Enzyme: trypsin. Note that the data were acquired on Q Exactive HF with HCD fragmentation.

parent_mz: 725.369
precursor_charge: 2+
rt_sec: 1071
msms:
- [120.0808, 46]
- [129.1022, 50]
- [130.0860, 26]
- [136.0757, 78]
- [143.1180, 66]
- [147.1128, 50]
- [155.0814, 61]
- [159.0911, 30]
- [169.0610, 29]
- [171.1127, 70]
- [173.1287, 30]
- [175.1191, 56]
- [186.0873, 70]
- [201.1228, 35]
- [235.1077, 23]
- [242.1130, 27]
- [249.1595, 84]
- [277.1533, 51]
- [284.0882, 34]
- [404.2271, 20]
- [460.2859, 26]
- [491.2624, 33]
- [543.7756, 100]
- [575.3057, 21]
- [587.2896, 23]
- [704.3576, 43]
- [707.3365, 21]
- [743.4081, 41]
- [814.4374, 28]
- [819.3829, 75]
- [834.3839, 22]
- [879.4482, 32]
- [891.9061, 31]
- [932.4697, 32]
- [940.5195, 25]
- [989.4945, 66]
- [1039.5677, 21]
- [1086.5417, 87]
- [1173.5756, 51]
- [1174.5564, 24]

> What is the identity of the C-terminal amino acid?
Arginine, i.e. R.

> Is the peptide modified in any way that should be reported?
No modification to report.

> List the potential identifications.
LYSPGIDEDTALR
Confidence: confident, 99%

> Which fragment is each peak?
- imm(Y), 136.0757
- internal-GI-CO, 143.1180
- internal-PG, 155.0814
- internal-GI, 171.1127
- y1, 175.1191
- internal-SPG, 242.1130
- a2, 249.1595
- b2, 277.1533
- y4, 460.2859
- y10²⁺, 543.7756
- y11²⁺, 587.2896
- y6, 704.3576
- y7, 819.3829
- y8, 932.4697
- y9, 989.4945
- y10, 1086.5417
- y11, 1173.5756

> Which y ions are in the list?
y1, y4, y6, y7, y8, y9, y10 and y11.

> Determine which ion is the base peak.
The ion y10²⁺ accounts for m/z 543.7756: the last 10 residues (PGIDEDTALR), charge 2+.

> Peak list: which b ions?
b2.

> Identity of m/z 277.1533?
The annotation at m/z 277.1533 is b2, which stands for the first 2 residues (LY), charge 1+.